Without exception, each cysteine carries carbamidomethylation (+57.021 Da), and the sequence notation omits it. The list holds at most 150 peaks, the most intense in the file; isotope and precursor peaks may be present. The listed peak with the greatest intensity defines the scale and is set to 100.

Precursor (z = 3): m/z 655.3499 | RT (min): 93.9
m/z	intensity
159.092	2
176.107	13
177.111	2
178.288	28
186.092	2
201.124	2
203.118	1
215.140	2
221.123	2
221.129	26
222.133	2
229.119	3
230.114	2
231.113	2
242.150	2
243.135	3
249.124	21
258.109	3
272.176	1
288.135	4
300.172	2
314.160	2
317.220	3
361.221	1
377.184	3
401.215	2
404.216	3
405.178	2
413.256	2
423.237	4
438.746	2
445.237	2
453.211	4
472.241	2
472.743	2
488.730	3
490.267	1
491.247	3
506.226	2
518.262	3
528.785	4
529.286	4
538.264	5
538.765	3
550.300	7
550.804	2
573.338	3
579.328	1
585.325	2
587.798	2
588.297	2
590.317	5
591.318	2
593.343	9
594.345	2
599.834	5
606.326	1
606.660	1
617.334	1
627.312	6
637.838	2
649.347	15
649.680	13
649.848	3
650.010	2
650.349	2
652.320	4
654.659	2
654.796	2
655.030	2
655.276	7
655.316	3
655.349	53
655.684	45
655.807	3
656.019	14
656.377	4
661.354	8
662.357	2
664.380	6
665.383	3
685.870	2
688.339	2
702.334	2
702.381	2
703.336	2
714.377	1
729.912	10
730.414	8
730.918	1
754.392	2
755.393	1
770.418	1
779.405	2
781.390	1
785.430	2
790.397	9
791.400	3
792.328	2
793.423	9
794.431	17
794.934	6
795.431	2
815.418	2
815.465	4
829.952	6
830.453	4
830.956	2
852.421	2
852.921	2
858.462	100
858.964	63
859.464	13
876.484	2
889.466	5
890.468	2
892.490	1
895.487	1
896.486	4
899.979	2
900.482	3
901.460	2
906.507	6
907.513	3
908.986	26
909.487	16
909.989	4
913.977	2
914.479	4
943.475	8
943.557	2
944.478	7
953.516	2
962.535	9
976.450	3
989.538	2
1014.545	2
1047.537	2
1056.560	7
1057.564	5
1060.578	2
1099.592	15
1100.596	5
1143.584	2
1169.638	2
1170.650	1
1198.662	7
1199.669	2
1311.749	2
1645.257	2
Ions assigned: 215.14 (internal LE-CO), 221.13 (a2), 222.13 (a2 iso1), 230.11 (internal TGA), 231.11 (b2-H2O), 243.14 (internal LE), 249.12 (b2), 258.11 (internal EQ), 288.14 (b3-H2O), 317.22 (y3), 377.18 (b4), 405.18 (internal GAEF), 506.23 (b5), 518.26 (internal FLEQ), 550.30 (y9²⁺), 550.80 (y9²⁺ iso1), 573.34 (y5), 599.83 (y10²⁺), 606.33 (y16³⁺), 606.66 (y16³⁺ iso1), 649.35 (precursor-H2O³⁺), 649.68 (precursor-H2O³⁺ iso1), 650.01 (precursor-H2O³⁺ iso2), 650.35 (precursor-H2O³⁺ iso3), 655.35 (precursor³⁺), 655.68 (precursor³⁺ iso1), 656.02 (precursor³⁺ iso2), 702.38 (y6), 729.91 (y12²⁺), 730.41 (y12²⁺ iso1), 730.92 (y12²⁺ iso2), 785.43 (y13-H2O²⁺), 794.43 (y13²⁺), 794.93 (y13²⁺ iso1), 795.43 (y13²⁺ iso2), 815.47 (y7), 829.95 (y14²⁺), 830.45 (y14²⁺ iso1), 830.96 (y14²⁺ iso2), 858.46 (y15²⁺), 858.96 (y15²⁺ iso1), 859.46 (y15²⁺ iso2), 899.98 (y16-H2O²⁺), 900.48 (y16-NH3²⁺), 908.99 (y16²⁺), 909.49 (y16²⁺ iso1), 909.99 (y16²⁺ iso2), 962.54 (y8), 1099.59 (y9), 1100.60 (y9 iso1), 1198.66 (y10), 1199.67 (y10 iso1), 1311.75 (y11)
Leading candidate: FTGAEFIVHFLEQQGIK
Reliability: 99%
Mods: none; Precursor mass error: +3.8 ppm; Intensity explained: 65%; Protein match: Acetolactate synthase isozyme 1 large subunit (ilvB, P08142); Precursor neutral mass: 1963.028 Da

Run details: Organism(s): Escherichia coli. Whole-cell cross-linking of E. coli, RpoB pull-down, digestion, peptide size-exclusion chromatography fractionation; LC-MS/MS on Orbitrap Fusion Lumos. The protease used was trypsin. MS2 spectra: HCD, acquired on Orbitrap Fusion Lumos.